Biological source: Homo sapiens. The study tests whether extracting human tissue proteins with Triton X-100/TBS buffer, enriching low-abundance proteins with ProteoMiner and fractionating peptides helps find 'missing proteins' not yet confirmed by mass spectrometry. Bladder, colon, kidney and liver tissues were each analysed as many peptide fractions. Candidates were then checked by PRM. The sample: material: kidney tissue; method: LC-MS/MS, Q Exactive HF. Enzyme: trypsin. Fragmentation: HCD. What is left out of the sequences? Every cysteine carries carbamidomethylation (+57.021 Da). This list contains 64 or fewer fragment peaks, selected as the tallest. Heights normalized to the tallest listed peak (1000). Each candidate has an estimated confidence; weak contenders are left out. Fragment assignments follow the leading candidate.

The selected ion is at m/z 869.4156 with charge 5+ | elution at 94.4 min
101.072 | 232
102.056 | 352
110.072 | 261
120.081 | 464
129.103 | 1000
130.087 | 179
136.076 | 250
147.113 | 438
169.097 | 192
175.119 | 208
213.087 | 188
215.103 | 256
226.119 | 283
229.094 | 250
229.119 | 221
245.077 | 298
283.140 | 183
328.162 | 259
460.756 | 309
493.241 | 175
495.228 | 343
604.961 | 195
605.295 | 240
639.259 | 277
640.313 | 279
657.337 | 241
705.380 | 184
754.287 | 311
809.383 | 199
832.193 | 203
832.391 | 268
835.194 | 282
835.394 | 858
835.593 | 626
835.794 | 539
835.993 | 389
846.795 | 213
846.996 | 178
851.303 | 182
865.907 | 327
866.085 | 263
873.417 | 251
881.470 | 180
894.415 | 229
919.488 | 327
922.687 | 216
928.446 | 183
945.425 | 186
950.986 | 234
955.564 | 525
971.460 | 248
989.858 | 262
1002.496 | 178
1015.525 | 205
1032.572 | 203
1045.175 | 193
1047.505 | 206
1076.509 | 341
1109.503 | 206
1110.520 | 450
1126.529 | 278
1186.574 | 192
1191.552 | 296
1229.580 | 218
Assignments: 101.072 (imm(Q)), 102.056 (imm(E)), 120.081 (imm(F)), 129.103 (y1-H2O), 130.087 (y1-NH3), 136.076 (imm(Y)), 147.113 (y1), 283.140 (internal-GPQ), 460.756 (y9 2+), 493.241 (b5-NH3), 604.961 (y16 3+), 605.295 (y16 3+ isotope), 640.313 (b6-NH3), 657.337 (b6), 705.380 (y7), 835.194 (y36 5+), 835.394 (y36 5+ isotope), 835.593 (y36 5+ 2nd isotope), 835.794 (y36 5+ 3rd isotope), 928.446 (y24 3+), 971.460 (y25 3+), 1047.505 (y27 3+), 1076.509 (y28 3+), 1191.552 (y31 3+)
Best hit: LGPQNFIDETSDIENLLKEEEDYKEENNDSKETSGALK as its M+1 isotope (fairly confident)
Modifications: none | Formula: C184H289N47O74 | Calculated mass: 4341.0296 Da | Intensity explained: 45% | Measured neutral mass: 4342.042 Da (M+1 peak)